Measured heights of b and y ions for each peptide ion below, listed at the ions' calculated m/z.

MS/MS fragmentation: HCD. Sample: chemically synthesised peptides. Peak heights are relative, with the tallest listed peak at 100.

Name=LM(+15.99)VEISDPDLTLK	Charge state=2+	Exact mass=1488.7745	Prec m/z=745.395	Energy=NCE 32
147.113  6 <y_1>
260.197  8 <y_2>
261.127  85 <b_2>
343.708  1 <y_6^2>
360.195  25 <b_3>
361.245  14 <y_3>
474.329  19 <y_4>
489.238  20 <b_4>
589.356  2 <y_5>
602.322  3 <b_5>
686.408  100 <y_6>
688.853  1 <y_12^2>
689.354  1 <b_6>
801.435  10 <y_7>
804.381  1 <b_7>
888.467  40 <y_8>
1001.551  28 <y_9>
1016.461  1 <b_9>
1130.594  30 <y_10>
1229.662  45 <y_11>
$$$$

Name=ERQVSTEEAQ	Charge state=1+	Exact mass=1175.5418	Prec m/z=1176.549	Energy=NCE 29
286.151  11 <b_2>
414.210  11 <b_3>
513.278  18 <b_4>
664.278  10 <y_6>
830.400  48 <b_7>
959.443  88 <b_8>
1030.480  57 <b_9>
1047.506  100 <y_9>
$$$$

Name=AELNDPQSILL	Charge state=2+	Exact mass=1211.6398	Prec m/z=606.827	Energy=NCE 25
132.102  56 <y_1>
245.186  100 <y_2>
314.171  12 <b_3>
670.413  13 <y_6>
785.440  9 <y_7>
855.384  18 <b_8>
899.483  18 <y_8>
968.468  49 <b_9>
1012.567  14 <y_9>
1081.552  27 <b_10>
$$$$

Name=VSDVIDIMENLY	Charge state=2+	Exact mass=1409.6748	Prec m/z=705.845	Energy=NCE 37
182.081  65 <y_1>
187.108  35 <b_2>
295.165  15 <y_2>
302.135  100 <b_3>
401.203  35 <b_4>
514.287  10 <b_5>
629.314  45 <b_6>
742.398  14 <b_7>
$$$$

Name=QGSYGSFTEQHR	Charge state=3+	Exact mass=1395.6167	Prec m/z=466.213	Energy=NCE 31
175.119  28 <y_1>
186.087  4 <b_2>
285.143  2 <y_4^2>
312.178  24 <y_2>
335.667  31 <y_5^2>
409.201  34 <y_6^2>
440.236  44 <y_3>
452.717  22 <y_7^2>
481.228  100 <y_8^2>
562.760  21 <y_9^2>
569.279  51 <y_4>
634.786  7 <y_11^2>
670.327  73 <y_5>
817.395  21 <y_6>
904.427  8 <y_7>
961.449  12 <y_8>
$$$$

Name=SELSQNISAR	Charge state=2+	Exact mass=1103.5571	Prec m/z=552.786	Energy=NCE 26
175.119  4 <y_1>
217.082  92 <b_2>
246.156  6 <y_2>
330.166  22 <b_3>
333.188  35 <y_3>
344.690  5 <y_6^2>
388.206  5 <y_7^2>
417.198  7 <b_4>
444.749  35 <y_8^2>
446.272  13 <y_4>
509.270  1 <y_9^2>
545.257  2 <b_5>
560.315  33 <y_5>
659.299  2 <b_6>
688.374  31 <y_6>
772.384  4 <b_7>
775.406  100 <y_7>
859.416  1 <b_8>
888.490  53 <y_8>
1017.532  1 <y_9>
$$$$

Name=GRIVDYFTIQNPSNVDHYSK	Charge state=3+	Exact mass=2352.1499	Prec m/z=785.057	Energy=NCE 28
147.113  7 <y_1>
199.108  4 <y_3^2>
234.145  12 <y_2>
397.208  12 <y_3>
426.282  6 <b_4>
476.748  23 <b_8^2>
523.749  52 <y_9^2>
533.290  5 <b_9^2>
534.267  18 <y_4>
541.309  18 <b_5>
580.770  18 <y_10^2>
597.319  6 <b_10^2>
644.799  5 <y_11^2>
649.294  14 <y_5>
701.341  7 <y_12^2>
704.373  21 <b_6>
748.362  8 <y_6>
851.441  43 <b_7>
862.405  11 <y_7>
949.437  16 <y_8>
952.489  77 <b_8>
978.982  5 <b_17^2>
1046.490  100 <y_9>
1065.573  42 <b_9>
1160.533  36 <y_10>
1193.631  20 <b_10>
1288.592  14 <y_11>
1307.674  26 <b_11>
$$$$